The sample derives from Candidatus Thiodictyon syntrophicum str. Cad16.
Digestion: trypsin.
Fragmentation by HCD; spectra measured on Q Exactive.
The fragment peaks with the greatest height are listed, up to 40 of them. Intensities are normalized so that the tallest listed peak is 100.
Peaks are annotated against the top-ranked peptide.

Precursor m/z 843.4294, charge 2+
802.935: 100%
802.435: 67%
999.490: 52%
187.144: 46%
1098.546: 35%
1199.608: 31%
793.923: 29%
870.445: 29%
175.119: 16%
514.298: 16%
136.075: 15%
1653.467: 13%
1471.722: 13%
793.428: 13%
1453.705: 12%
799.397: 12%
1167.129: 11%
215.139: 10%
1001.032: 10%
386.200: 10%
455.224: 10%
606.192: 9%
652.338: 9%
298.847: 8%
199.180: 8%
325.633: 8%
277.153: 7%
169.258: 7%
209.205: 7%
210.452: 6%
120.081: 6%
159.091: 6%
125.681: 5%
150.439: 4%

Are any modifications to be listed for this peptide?
Nope.

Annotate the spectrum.
175.12 -> y1 +R; 652.34 -> y5; 799.40 -> y6 +F; 870.45 -> y7 +A; 999.49 -> y8 +E; 1098.55 -> y9 +V; 1199.61 -> y10 +T; 1471.72 -> y13 +SGQ; 215.14 -> b2 +TL; 1453.71 -> y13-H2O; 187.14 -> a2; 386.20 -> internal LSGQ; 120.08 -> imm F; 136.08 -> imm Y

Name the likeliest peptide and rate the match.
TLSGQTVEAFYNSLR
Reliability: 99%

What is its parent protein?
Methionine synthase (THSYN_04930, A0A2K8U5P9), residues 223 to 237.

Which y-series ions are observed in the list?
y1, y5, y6, y7, y8, y9, y10 and y13.

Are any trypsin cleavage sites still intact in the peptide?
Missed sites: 0.

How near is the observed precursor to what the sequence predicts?
Theoretical m/z = 843.4283, thus error = +1.3 ppm.